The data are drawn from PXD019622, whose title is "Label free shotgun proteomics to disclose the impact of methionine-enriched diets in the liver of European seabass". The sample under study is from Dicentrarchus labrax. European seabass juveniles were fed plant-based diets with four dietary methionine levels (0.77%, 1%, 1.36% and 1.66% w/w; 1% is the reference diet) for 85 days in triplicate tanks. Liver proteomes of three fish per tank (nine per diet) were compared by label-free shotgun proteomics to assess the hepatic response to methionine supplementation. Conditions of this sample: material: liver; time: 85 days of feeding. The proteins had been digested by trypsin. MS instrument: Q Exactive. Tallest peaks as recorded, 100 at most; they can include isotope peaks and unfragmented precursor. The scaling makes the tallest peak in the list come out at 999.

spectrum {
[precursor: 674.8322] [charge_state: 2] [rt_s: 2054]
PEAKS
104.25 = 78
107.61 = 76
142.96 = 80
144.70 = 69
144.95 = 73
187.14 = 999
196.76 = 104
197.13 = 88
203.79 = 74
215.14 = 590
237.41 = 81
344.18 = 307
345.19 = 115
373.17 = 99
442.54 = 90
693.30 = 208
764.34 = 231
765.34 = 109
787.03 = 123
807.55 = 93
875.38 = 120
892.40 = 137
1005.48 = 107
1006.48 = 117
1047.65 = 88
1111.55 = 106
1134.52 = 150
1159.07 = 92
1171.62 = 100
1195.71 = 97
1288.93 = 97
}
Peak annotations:
a2 187.14
b2-H2O 197.13
b2 215.14
b3 344.18
b3 isotope 345.19
y3-NH3 373.17
y6 693.30
y7 764.34
y7 isotope 765.34
y8-NH3 875.38
y8 892.40
y9 1005.48
y9 isotope 1006.48
y10 1134.52
Leading candidate: TLELQASSEQDK (prob. 90%)
Calculated monoisotopic mass: 1347.6518 Da | Mass error: -1.4 ppm | Backbone bonds with an ion: 5 of 11 | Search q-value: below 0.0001 | From protein: FYVE, RhoGEF and PH domain containing 4a (fgd4a, A0A8C4H9E9) | Location: 628-639 | Organism: Dicentrarchus labrax | Neutral mass: 1347.650 Da | Residues whose order the peaks leave open: T1-L2, S7-K12